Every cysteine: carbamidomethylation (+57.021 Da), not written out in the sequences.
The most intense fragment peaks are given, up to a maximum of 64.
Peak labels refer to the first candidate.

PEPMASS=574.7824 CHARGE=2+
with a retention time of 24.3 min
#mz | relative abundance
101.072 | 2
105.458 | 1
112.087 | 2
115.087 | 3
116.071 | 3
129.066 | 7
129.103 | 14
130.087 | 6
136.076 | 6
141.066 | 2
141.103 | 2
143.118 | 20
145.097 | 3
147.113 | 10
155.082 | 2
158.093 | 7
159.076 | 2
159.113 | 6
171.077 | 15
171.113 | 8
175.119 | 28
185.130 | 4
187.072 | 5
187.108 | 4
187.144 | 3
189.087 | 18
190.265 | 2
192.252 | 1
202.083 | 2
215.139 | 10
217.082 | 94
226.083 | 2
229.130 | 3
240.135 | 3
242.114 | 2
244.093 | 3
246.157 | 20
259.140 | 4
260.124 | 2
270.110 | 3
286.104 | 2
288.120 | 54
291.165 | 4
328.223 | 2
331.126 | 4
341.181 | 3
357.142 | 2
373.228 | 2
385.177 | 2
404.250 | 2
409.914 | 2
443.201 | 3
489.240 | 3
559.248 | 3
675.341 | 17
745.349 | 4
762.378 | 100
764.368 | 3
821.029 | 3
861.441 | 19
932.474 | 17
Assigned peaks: 175.119 y1 +R; 246.157 y2 +A; 489.240 y4 +NE; 675.341 y6 +VS; 762.378 y7 +S; 861.441 y8 +V; 932.474 y9 +A; 217.082 b2 +TD; 288.120 b3 +A; 158.093 y1-NH3; 229.130 y2-NH3; 559.248 y5-NH3; 745.349 y7-NH3; 270.110 b3-H2O; 189.087 a2; 260.124 a3; 143.118 AV-CO internal; 159.076 DA-CO internal; 159.113 VS-CO internal; 171.113 AV internal; 187.072 DA internal; 187.108 VS internal; 202.083 SN internal; 226.083 NE-H2O internal; 244.093 NE internal; 331.126 SNE internal; 112.087 immonium R-NH3
Interpretation: TDAVSVSNEAR (prob. 99%)
Molecular formula: C45H77N15O20
Theoretical neutral mass: 1147.5469 Da
Precursor mass error: +2.9 ppm
Share of listed intensity explained: 78%
Bond coverage: 7 of 10
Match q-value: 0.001
Source protein: Anti-sigma-28 factor FlgM C-terminal domain-containing protein (HMPREF9195_00945, A0AA87NQT7)
Residues whose order the peaks leave open: T1-D2, V6-S7, N8-E9

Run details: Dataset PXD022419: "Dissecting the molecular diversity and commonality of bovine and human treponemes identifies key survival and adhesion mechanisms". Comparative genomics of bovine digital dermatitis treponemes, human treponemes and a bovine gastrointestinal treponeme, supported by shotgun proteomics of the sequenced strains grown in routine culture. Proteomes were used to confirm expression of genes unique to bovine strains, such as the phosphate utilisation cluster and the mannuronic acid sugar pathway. Sample details: organism: Treponema sp. T19; material: cell pellet. The proteins had been digested by trypsin. Acquisition was done on Q Exactive.